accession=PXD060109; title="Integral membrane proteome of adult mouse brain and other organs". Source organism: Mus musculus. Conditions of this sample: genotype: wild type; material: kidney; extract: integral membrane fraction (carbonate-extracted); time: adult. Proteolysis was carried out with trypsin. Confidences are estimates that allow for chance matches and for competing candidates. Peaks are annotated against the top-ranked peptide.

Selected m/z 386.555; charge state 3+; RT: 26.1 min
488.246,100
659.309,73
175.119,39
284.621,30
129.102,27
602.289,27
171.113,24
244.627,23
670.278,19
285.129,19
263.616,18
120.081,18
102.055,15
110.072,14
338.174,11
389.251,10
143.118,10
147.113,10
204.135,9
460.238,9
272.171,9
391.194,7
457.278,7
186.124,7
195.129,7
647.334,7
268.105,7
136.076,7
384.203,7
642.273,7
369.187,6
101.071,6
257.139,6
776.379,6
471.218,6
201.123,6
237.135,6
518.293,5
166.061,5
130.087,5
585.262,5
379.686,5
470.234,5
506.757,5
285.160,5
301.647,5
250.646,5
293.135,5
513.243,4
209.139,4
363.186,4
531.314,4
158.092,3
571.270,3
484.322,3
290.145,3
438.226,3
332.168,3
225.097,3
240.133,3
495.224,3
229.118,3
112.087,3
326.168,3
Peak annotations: 101.071 [immonium Q], 102.055 [immonium E], 129.102 [y1-H2O], 130.087 [y1-NH3], 147.113 [y1], 363.186 [y3], 457.278 [b4], 460.238 [y4], 571.270 [y5-NH3]
Interpretation: KTQVLQPSEK, probable
PTMs: none; Intensity explained: 12%; Bonds covered: 4 of 9; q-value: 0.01; Source protein: Mitochondrial inner membrane m-AAA protease component AFG3L1 (Afg3l1, Q920A7); Protein positions: 551-560; Protein's organism: Mus musculus